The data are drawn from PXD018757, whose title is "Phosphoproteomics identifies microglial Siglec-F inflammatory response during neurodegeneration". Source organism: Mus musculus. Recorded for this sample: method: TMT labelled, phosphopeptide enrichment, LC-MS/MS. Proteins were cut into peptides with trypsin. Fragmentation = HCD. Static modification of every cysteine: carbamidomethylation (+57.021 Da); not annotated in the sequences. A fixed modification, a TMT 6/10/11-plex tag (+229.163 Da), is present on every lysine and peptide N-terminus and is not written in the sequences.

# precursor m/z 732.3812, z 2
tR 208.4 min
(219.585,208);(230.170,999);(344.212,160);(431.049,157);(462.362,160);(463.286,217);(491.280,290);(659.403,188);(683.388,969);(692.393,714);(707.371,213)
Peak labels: 230.170 = cleaved tag, 344.212 = b(2), 463.286 = a(3), 491.280 = b(3), 659.403 = y(3), 683.388 = p-H3PO4++, 707.371 = b(5)-H3PO4
Putative peptide: GGFFS(ph)PWK - highly likely, 90%
Mods: phosphorylation on S5; Precursor error: +4.3 ppm; Intensity explained: 71%; Bond coverage: 3 of 7; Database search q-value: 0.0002; Observed mass: 1462.748 Da; Stretches of unproven order: G1-G2, F4-S5, P6-K8